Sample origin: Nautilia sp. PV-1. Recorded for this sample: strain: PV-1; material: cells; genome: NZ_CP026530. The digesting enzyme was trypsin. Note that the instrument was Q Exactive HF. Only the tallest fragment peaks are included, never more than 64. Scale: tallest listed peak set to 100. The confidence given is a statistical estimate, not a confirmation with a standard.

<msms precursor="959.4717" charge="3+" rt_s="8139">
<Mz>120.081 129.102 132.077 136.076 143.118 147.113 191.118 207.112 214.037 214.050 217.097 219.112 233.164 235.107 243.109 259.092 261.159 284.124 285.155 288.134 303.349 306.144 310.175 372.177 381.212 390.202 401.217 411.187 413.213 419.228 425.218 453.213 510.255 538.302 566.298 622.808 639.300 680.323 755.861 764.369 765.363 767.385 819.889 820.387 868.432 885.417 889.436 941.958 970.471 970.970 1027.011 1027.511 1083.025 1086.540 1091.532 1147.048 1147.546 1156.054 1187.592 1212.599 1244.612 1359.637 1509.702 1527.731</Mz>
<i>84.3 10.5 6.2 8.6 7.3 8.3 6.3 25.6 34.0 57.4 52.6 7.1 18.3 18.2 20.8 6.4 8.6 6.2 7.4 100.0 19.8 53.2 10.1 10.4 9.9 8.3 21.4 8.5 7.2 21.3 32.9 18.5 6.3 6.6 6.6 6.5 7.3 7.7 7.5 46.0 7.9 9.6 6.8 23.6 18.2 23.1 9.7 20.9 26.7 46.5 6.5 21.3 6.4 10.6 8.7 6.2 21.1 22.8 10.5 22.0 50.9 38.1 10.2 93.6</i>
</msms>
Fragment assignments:
147.113: y1 +K
310.175: y2 +Y
381.212: y3 +A
510.255: y4 +E
639.300: y5 +E
767.385: y6 +K
868.432: y7 +T
1086.540: y9 +AF
1187.592: y10 +T
1244.612: y11 +G
622.808: y11 2+
1359.637: y12 +N(+0.98)
680.323: y12 2+
1527.731: y14 +PA
764.369: y14 2+
885.417: y16 2+ +NQ
941.958: y17 2+ +L
970.471: y18 2+ +G
1027.011: y19 2+ +L
1091.532: y20 2+ +E
1156.054: y21 2+ +E
1212.599: y22 2+ +I
235.107: b2 +FS
306.144: b3 +A
453.213: b4 +F
566.298: b5 +I
129.102: y1-H2O
755.861: y14-NH3 2+
819.889: y15-NH3 2+
1083.025: y20-NH3 2+
1147.048: y21-H2O 2+
1147.546: y21-NH3 2+
217.097: b2-H2O
288.134: b3-H2O
207.112: a2
425.218: a4
538.302: a5
191.118: internal AF-CO
219.112: internal AF
233.164: internal FI-CO
243.109: internal NQ
259.092: internal EE
261.159: internal FI
284.124: internal PAN(+0.98)
285.155: internal GLN
372.177: internal IEE
390.202: internal FIE
413.213: internal GLNQ
419.228: internal SAFI
120.081: Imm-F
136.076: Imm-Y
970.970: y18 2+ M+1
Best match: FSAFIEELGLNQPAN(+0.98)GTAFTKEEAYK
Assignment confidence: 99%
PTMs: deamidation on N15 | Error: +0.6 ppm | Cleavages seen: 21 of 25 | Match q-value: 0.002 | Protein: Carbamoyl phosphate synthase large chain (carB, B9L7I5) | Protein positions: 671-696 | Neutral mass: 2875.393 Da | Order not fixed by the main ion series: F1-S2, N11-Q12, P13-A14, A18-F19